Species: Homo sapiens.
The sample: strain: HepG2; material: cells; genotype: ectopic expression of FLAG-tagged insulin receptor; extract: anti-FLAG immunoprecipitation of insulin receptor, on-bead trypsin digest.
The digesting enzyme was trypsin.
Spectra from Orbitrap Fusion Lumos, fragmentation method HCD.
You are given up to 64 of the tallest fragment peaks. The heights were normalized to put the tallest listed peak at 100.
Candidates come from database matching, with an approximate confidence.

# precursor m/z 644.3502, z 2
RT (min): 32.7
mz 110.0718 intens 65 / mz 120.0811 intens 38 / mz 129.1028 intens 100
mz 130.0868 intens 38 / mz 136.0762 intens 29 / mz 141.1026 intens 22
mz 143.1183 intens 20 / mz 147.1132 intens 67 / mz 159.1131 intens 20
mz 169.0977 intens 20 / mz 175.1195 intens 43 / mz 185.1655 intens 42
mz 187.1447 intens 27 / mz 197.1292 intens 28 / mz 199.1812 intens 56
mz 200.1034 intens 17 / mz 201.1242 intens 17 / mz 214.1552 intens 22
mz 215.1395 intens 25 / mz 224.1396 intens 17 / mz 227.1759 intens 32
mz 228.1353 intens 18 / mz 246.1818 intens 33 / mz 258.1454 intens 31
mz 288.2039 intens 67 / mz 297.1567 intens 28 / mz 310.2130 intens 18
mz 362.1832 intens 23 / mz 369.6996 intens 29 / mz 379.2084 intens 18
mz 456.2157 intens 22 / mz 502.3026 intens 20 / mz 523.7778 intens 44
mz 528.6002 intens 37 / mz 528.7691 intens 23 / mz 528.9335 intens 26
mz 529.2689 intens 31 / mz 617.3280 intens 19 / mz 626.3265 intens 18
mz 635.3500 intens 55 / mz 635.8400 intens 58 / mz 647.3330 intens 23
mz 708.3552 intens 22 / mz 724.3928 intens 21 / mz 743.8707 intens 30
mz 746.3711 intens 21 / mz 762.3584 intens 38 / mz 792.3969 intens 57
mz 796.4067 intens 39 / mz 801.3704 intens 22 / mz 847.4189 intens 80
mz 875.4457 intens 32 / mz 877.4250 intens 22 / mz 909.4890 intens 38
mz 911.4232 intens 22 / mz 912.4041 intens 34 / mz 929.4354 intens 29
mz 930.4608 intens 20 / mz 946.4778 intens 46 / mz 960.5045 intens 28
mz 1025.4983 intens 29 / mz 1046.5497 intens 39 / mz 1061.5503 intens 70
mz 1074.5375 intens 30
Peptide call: QLHLC(cam)YNIVK
Conf.: 99%
Modified residues: carbamidomethylation on C5
Calculated monoisotopic mass: 1286.6805 Da
Precursor error: +4.1 ppm
Explained intensity: 38%
Bond coverage: 6 of 9
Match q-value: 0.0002
Neutral mass: 1286.686 Da
Residues whose order the peaks leave open: Q1-L2, C5-N7
Assignments: 110.0718 [immonium H]; 129.1028 [y1-H2O+]; 130.0868 [y1-NH3+]; 136.0762 [immonium Y]; 147.1132 [y1+]; 214.1552 [a2+]; 224.1396 [b2-H2O+]; 246.1818 [y2+]; 362.1832 [b3-NH3+]; 379.2084 [b3+]; 456.2157 [b7-H2O++]; 523.7778 [y8++]; 635.3500 [precursor-H2O++]; 635.8400 [precursor-NH3++]; 796.4067 [y6+]; 909.4890 [y7+]; 911.4232 [b7-H2O+]; 912.4041 [b7-NH3+]; 929.4354 [b7+]; 1025.4983 [b8-NH3+]; 1046.5497 [y8+]